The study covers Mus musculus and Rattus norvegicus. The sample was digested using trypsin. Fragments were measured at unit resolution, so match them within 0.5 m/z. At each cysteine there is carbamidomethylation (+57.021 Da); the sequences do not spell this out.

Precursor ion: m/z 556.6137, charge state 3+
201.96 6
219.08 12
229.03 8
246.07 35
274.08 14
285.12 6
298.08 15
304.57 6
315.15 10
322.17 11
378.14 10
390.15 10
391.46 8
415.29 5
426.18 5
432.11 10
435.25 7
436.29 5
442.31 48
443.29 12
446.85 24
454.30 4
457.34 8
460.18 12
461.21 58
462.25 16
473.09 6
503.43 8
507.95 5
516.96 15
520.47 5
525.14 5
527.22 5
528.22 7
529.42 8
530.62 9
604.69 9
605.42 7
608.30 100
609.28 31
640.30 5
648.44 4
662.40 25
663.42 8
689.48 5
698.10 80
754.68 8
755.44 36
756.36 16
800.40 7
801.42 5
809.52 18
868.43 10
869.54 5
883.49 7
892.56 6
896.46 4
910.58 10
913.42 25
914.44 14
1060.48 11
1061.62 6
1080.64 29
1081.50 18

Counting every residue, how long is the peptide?
It has 13 residues.

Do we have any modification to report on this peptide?
Negative.

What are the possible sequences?
CLWKPDLFFANEK - 99%

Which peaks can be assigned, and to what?
390.15 is y(3), 461.21 is y(4), 608.30 is y(5), 755.44 is y(6), 378.14 is y(6)^2, 868.43 is y(7), 1080.64 is y(9), 698.10 is y(11)^2, 754.68 is y(12)^2, 274.08 is b(2), 460.18 is b(3), 800.40 is b(6), 913.42 is b(7), 457.34 is b(7)^2, 1060.48 is b(8), 530.62 is b(8)^2, 246.07 is a(2), 432.11 is a(3), 604.69 is y(10)^2 or b(9)^2, 462.25 is y(4) M+1, 609.28 is y(5) M+1, 756.36 is y(6) M+1, 869.54 is y(7) M+1, 914.44 is b(7) M+1, 1061.62 is b(8) M+1, 1081.50 is y(9) M+1

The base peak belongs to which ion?
The m/z 608.30 peak is y(5), meaning the last 5 residues (FANEK), charge 1+.

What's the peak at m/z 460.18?
The signal at m/z 460.18 is annotated b(3): the first 3 residues (CLW), charge 1+.